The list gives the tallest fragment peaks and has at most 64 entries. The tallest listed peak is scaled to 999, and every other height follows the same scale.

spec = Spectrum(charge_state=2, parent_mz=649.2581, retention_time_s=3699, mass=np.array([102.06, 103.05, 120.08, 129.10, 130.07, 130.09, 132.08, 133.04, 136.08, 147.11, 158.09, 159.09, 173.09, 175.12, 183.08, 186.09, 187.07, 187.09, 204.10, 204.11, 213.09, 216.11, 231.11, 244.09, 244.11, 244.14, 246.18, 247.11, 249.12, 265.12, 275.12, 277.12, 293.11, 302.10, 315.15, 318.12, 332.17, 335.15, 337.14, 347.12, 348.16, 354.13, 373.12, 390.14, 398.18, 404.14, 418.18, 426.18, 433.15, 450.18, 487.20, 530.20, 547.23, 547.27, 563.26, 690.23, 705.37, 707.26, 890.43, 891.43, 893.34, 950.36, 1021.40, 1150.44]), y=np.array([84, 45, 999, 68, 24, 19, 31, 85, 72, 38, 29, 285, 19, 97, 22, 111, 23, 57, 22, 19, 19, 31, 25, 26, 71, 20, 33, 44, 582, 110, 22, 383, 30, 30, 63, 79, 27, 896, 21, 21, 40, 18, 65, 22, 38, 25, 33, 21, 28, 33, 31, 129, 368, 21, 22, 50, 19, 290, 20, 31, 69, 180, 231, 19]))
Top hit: FEAGWC(cam)PDC(cam)R [confident]
Formula: C55H76N16O17S2 | Monoisotopic mass: 1296.5016 Da | Precursor error: +0.1 ppm | Cleavages seen: 9 of 9 | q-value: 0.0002
Labelled peaks: {"immonium E": 102.06, "immonium F": 120.08, "immonium C(cam)": 133.04, "y1-NH3": 158.09, "immonium W": 159.09, "y1": 175.12, "int(PD)": 213.09, "int(GW-CO)": 216.11, "int(GW)": 244.11, "a2": 249.12, "b2": 277.12, "int(AGW)": 315.15, "y2-NH3": 318.12, "y2": 335.15, "int(WC(cam))": 347.12, "b3": 348.16, "y5²⁺": 354.13, "int(C(cam)PD)": 373.12, "int(GWC(cam))": 404.14, "y3-NH3": 433.15, "y3": 450.18, "y4-NH3": 530.20, "y4": 547.23, "y5-NH3": 690.23, "y5": 707.26, "y6": 893.34, "y7": 950.36, "y8": 1021.40, "y9": 1150.44}

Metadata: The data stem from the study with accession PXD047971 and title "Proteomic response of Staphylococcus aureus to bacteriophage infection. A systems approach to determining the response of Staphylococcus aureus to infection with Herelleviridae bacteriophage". Sample species: Staphylococcus aureus. Experimental condition: strain: SA191REV (sequence type 239); material: cells; medium: LB. The digesting enzyme was trypsin. Source instrument: Q Exactive HF.